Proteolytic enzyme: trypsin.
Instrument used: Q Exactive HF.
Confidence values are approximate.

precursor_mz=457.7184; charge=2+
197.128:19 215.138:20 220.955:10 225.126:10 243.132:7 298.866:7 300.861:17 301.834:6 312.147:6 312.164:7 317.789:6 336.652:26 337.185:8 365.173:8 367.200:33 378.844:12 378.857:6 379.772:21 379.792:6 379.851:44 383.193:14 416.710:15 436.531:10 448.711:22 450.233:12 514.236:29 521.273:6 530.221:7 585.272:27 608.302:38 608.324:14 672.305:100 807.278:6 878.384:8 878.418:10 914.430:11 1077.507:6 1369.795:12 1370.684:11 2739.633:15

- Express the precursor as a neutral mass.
  That works out to 913.422 Da: (m/z − 1.00728) × 2.

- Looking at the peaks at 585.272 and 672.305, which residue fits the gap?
  A gap of 87.033 fits serine (S), residue mass 87.032.

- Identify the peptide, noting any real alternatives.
  1) ELSAM[+15.9949]GYK (confidence 99%)

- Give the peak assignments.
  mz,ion
215.138,a2
225.126,b2-18
243.132,b2
336.652,y6^2+
367.200,y3
383.193,b4-18
448.711,precursor-18^2+
450.233,y4-64
514.236,y4
521.273,y5-64
530.221,b5-18
585.272,y5
608.302,y6-64
672.305,y6
914.430,precursor

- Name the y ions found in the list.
  y3, y4, y5 and y6.